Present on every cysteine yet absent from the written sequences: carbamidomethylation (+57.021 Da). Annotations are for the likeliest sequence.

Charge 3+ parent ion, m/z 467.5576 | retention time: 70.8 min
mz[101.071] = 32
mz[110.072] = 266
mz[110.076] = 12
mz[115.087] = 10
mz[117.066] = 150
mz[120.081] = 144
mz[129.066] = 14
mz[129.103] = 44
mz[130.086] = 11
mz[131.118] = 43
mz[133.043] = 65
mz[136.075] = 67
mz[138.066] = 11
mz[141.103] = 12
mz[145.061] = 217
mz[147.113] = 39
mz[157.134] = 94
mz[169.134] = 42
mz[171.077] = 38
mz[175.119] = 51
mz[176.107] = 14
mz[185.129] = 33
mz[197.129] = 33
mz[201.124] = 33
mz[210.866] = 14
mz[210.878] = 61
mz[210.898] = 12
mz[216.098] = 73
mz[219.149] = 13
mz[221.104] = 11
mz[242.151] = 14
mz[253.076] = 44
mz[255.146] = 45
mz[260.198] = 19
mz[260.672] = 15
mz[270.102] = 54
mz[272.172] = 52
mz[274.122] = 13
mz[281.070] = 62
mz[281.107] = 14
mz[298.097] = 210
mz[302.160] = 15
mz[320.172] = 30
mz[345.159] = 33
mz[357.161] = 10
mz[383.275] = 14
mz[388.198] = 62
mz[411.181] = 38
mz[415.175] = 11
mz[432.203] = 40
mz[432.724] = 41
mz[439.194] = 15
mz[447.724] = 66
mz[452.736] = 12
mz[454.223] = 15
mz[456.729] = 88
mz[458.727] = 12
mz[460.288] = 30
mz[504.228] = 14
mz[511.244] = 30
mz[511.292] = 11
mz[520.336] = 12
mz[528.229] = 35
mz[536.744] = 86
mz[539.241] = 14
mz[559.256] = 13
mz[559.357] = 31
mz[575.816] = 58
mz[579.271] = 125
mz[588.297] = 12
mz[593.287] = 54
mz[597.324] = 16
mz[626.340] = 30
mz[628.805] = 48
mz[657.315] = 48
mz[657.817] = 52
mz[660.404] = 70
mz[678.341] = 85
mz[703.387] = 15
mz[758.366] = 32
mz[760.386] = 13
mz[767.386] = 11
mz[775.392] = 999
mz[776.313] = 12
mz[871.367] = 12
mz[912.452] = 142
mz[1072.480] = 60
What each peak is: 175.119 [y1], 272.172 [y2], 432.203 [y3], 579.271 [y4], 678.341 [y5], 775.392 [y6], 388.198 [y6^2+], 912.452 [y7], 456.729 [y7^2+], 1072.480 [y8], 536.744 [y8^2+], 593.287 [y9^2+], 628.805 [y10^2+], 657.315 [y11^2+], 145.061 [b2], 216.098 [b3], 255.146 [y2-NH3], 415.175 [y3-NH3], 758.366 [y6-NH3], 528.229 [y8-NH3^2+], 117.066 [a2], 101.071 [int GA-CO], 129.066 [int GA], 157.134 [int AI-CO], 169.134 [int PV-CO], 185.129 [int AI], 197.129 [int PV], 242.151 [int GAI], 270.102 [int CH-CO], 274.122 [int IC], 298.097 [int CH], 345.159 [int AIC], 411.181 [int ICH], 504.228 [int PVFC], 110.072 [imm(H)], 120.081 [imm(F)], 133.043 [imm(C(cam))], 657.817 [y11^2+ isotope]
Potential peptides:
1) SGAICHPVFCPR (0.99)
Precursor error: +1.5 ppm
Protein match: Defensin beta 4A (DEFB4A, O15263)
Residues: 34-45
Stretches of unproven order: none

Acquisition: organism=Homo sapiens. Experimental condition: material: stimulated saliva; extract: LysC and trypsin digest; method: nano-LC C18 reversed phase, Q Exactive HF, top12 DDA HCD. enzyme=trypsin. Fragmentation was carried out by HCD.